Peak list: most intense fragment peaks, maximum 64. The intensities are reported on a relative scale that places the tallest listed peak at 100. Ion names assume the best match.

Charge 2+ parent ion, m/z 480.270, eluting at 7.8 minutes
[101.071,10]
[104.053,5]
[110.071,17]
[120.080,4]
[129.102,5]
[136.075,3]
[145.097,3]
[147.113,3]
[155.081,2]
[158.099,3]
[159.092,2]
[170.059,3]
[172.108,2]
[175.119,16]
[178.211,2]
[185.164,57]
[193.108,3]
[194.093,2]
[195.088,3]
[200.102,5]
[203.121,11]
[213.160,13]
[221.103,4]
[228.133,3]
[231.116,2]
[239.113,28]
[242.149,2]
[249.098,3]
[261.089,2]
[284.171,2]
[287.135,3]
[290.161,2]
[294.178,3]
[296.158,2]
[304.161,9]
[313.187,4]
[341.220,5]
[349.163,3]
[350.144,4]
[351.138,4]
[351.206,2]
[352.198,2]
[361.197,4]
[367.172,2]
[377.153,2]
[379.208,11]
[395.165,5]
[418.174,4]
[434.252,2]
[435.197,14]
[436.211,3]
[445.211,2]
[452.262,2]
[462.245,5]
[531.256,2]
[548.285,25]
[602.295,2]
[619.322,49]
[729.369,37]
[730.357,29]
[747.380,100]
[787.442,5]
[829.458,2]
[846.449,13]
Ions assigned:
| m/z | ion |
|---|---|
| 175.119 | y(1) +R |
| 304.161 | y(2) +E |
| 435.197 | y(3) +M |
| 548.285 | y(4) +L |
| 619.322 | y(5) +A |
| 747.380 | y(6) +Q |
| 846.449 | y(7) +V |
| 213.160 | b(2) +LV |
| 341.220 | b(3) +Q |
| 287.135 | y(2)-NH3 |
| 418.174 | y(3)-NH3 |
| 531.256 | y(4)-NH3 |
| 602.295 | y(5)-NH3 |
| 729.369 | y(6)-H2O |
| 730.357 | y(6)-NH3 |
| 185.164 | a(2) |
| 172.108 | int QA-CO |
| 200.102 | int QA |
| 228.133 | int VQ |
| 261.089 | int ME |
| 313.187 | int QAL |
| 445.211 | int ALME |
| 101.071 | imm(Q) |
| 104.053 | imm(M) |
Potential peptides:
1. LVQALMER | confident
Modified residues: none
Formula: C41H74N12O12S
Matched intensity: 70%
Bonds covered: 7 of 7
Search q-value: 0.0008
Precursor neutral mass: 958.525 Da
Stretches of unproven order: none

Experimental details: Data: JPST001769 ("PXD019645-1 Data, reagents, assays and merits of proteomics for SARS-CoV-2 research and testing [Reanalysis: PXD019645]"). The digestion used trypsin. Which instrument? Orbitrap Fusion Lumos.